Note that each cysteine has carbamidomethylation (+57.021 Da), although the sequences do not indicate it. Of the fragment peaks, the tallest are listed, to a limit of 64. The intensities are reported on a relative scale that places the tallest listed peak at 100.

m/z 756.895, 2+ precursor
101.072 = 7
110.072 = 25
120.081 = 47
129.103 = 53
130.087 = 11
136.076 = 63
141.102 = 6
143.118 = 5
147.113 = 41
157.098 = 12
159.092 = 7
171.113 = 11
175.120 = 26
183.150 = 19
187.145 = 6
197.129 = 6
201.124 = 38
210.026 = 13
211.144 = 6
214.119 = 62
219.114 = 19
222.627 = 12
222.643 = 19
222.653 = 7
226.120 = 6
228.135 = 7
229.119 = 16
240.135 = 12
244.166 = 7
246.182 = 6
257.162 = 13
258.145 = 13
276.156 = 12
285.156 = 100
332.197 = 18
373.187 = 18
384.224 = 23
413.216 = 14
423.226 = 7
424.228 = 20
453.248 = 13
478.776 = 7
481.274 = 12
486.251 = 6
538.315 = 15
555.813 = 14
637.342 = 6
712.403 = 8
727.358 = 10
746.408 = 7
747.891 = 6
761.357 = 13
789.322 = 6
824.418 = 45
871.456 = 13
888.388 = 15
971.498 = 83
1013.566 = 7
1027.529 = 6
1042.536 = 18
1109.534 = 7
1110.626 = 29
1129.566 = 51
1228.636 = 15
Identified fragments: 110.072 [H immonium] | 129.103 [a1] | 130.087 [y1-NH3] | 136.076 [Y immonium] | 143.118 [AV-CO internal] | 147.113 [y1] | 157.098 [b1] | 171.113 [AV internal] | 183.150 [PI-CO internal] | 211.144 [PI internal] | 214.119 [b2] | 228.135 [GAV internal] | 257.162 [a3] | 258.145 [y2-H2O] | 276.156 [y2] | 285.156 [b3] | 384.224 [b4] | 413.216 [y3] | 453.248 [b5-H2O] | 486.251 [y8²⁺] | 747.891 [p-H2O²⁺] | 761.357 [y6] | 971.498 [y8] | 1042.536 [y9] | 1129.566 [y10] | 1228.636 [y11]
Match: [Carbamyl]-IGAVSAPIYNAHEK 0.99
Mods: carbamylation on the N-terminus | Monoisotopic mass: 1511.7732 Da | Cleavages seen: 10 of 13 | Order taken from the database: P7-I8, Y9-A11

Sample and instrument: The specimen is from Homo sapiens. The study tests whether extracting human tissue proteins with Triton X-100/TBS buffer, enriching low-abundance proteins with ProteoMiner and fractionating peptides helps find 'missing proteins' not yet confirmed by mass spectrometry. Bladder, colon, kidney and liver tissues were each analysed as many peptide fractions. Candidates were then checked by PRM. Experimental condition: material: kidney tissue; method: LC-MS/MS, Q Exactive HF. For digestion, trypsin was used. MS2 fragmentation method: HCD.